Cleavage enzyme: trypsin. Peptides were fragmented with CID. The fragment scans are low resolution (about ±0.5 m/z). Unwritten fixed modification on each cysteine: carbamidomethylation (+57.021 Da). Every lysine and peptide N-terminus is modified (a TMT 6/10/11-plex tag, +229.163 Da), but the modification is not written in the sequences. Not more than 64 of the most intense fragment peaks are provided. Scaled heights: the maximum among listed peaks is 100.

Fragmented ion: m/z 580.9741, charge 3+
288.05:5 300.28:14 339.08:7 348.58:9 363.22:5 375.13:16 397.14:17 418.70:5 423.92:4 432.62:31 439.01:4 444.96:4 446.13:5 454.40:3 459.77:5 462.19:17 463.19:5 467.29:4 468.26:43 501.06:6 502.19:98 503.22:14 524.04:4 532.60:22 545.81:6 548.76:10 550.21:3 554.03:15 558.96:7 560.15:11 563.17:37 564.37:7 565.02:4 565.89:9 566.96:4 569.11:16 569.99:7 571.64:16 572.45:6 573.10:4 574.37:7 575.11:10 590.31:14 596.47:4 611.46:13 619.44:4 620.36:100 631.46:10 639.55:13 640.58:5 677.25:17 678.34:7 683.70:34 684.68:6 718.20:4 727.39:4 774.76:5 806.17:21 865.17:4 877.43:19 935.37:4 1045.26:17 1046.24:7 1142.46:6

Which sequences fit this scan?
GSQPPPAAESQSSLR
Match confidence: 99%
Competing matches: none

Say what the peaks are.
- y2 +LR, 288.05
- y3 +S, 375.13
- y4 +S, 462.19
- y5 +Q, 590.31
- y6 +S, 677.25
- y6++, 339.08
- y7 +E, 806.17
- y8 +A, 877.43
- y11 +PPA, 1142.46
- y11++, 571.64
- y12++ +P, 620.36
- b3 +GSQ, 502.19
- b4++ +P, 300.28
- b5++ +P, 348.58
- b6++ +P, 397.14
- b7++ +A, 432.62
- b8 +A, 935.37
- b8++, 468.26
- b9++ +E, 532.60
- b12++ +SQS, 683.70
- b13++ +S, 727.39
- y12-H2O++, 611.46
- b11-H2O++, 631.46
- y11-H2O++ or y11-NH3++, 563.17
- p-H2O+++, 575.11
- y4 isotope, 463.19
- b3 isotope, 503.22